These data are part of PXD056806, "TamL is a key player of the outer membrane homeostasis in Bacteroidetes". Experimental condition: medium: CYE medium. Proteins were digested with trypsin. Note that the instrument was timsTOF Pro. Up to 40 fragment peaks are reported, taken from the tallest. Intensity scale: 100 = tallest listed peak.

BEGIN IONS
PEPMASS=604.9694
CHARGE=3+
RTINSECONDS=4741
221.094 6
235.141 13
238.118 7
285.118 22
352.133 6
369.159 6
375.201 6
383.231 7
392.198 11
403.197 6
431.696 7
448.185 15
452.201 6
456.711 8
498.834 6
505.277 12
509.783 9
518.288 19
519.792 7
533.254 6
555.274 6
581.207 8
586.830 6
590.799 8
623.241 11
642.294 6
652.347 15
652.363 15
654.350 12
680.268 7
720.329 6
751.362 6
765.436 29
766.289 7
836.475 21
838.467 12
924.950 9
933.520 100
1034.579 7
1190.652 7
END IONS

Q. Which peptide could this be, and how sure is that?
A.
  GDGMYVGVTPALFINMK | 99%

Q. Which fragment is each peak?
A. 352.133: internal GMY; 375.201: internal FIN; 383.231: internal TPAL; 392.198: y3; 505.277: y4; 586.830: y11-H2O++; 623.241: b6; 652.347: y5; 680.268: b7; 765.436: y6; 836.475: y7; 933.520: y8; 1034.579: y9; 1190.652: y11

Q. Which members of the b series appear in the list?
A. b6 and b7.

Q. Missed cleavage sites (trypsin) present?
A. It has none.

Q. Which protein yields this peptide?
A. Outer membrane protein beta-barrel domain-containing protein (SAMN05444388_101417, O30488), residues 133 to 149.